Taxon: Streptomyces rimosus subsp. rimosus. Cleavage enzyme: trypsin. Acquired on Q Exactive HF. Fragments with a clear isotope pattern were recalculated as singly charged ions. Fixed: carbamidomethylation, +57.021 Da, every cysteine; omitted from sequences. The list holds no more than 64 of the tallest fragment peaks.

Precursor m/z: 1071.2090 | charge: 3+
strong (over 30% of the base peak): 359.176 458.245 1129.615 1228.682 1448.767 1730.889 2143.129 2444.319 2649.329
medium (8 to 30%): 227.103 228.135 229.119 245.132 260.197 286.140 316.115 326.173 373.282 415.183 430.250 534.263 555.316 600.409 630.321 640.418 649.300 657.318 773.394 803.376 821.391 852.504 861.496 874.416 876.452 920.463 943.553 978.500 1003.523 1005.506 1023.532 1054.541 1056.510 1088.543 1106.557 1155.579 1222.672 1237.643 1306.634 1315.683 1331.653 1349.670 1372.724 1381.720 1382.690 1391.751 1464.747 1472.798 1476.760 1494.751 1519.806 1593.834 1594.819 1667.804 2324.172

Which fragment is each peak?
260.197,y2
373.282,y3
600.409,y5
943.553,y8
1129.615,y10
1228.682,y11
1391.751,y12
1448.767,y13
1519.806,y14
245.132,b2
359.176,b3
458.245,b4
920.463,b8
1349.670,b13
1331.653,b13-H2O
430.250,a4
286.140,int(VGE)
649.300,int(PFAFAD)

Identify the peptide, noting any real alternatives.
MLNVPFAFADATALTEAGYVGEDVENILLK
Confidence: firm, 99%

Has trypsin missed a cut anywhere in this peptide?
None were missed.